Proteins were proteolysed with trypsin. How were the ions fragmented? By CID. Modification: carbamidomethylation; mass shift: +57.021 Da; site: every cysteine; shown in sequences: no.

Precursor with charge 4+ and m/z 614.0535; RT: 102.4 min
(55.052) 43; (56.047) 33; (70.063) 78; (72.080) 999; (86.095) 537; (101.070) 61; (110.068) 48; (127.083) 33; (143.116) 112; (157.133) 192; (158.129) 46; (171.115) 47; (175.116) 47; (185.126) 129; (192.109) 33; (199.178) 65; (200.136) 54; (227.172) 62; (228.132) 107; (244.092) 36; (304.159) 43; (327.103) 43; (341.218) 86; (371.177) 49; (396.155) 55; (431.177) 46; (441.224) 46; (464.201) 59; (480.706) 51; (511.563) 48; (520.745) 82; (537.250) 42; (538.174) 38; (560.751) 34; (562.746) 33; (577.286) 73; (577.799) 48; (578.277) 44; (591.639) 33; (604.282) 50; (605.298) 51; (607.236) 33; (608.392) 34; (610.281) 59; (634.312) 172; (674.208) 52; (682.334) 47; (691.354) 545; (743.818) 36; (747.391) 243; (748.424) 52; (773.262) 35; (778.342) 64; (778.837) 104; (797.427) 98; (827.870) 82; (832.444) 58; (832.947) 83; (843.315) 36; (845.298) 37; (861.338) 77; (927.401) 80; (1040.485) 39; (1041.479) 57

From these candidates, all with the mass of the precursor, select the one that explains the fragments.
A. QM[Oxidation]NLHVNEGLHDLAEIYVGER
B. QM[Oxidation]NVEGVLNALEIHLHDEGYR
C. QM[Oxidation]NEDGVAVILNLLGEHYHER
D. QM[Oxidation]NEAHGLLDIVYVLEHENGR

Selected: C, QM[Oxidation]NEDGVAVILNLLGEHYHER. Matched b and y ions: 3 for A, 2 for B, 14 for C and 1 for D.

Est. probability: 99%
Fragment annotation:
immonium V 72.08
immonium L/I 86.10
a1 101.07
immonium H 110.07
y1 175.12
int(IL-CO) 199.18
int(LN-CO) 200.14
int(IL) 227.17
int(LN) 228.13
int(NE) 244.09
y2 304.16
int(ILN) 341.22
y5 2+ 371.18
y3 441.22
y7 2+ 464.20
y8 2+ 520.75
y9 2+ 577.29
y4 604.28
y10 2+ 634.31
b6-NH3 674.21
y11-NH3 2+ 682.33
y12 2+ 747.39
b7-NH3 773.26
y14 2+ 832.44
y14 2+ iso1 832.95
b8-H2O 843.32
b8 861.34
y7 927.40
y8 1040.49